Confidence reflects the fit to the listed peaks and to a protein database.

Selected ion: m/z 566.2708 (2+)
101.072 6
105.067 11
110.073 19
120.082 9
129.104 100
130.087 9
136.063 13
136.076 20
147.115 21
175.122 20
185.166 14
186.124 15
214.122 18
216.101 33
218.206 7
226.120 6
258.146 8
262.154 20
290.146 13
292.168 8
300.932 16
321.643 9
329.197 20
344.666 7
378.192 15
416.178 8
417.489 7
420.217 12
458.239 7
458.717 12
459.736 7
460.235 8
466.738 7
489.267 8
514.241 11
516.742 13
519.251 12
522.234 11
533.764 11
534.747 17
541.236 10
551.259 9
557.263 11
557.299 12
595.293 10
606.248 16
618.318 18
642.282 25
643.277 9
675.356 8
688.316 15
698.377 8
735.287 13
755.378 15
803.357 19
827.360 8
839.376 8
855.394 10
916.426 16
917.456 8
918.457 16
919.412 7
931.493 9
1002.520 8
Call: SQLDHMSASR - 0.99
Mods: none | Molecular formula: C44H74N16O17S | Calculated monoisotopic mass: 1130.5139 Da | Error: +11.6 ppm | Matched intensity: 24% | Backbone bonds with an ion: 7 of 9 | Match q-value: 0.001 | Order taken from the database: S1-Q2, S7-A8
What each peak is: imm Q 101.072; imm H 110.073; y1 175.122; b2 216.101; y2 262.154; y6++ 344.666; y4 420.217; y8++ 458.717; y9-NH3++ 514.241; y5 551.259; parent-H2O++ 557.263; y6 688.316; y7 803.357; y8 916.426

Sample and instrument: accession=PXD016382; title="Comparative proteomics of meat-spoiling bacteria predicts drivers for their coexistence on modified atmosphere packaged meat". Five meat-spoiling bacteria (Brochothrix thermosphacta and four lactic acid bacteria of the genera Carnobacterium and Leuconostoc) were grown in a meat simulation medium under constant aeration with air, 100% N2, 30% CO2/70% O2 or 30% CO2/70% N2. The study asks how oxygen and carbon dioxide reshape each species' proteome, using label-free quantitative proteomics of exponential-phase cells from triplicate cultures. Sample conditions: material: bacterial cells; medium: meat simulation medium; time: exponential growth phase. For digestion, trypsin was used. Fragmentation: HCD; instrument: Q Exactive HF-X.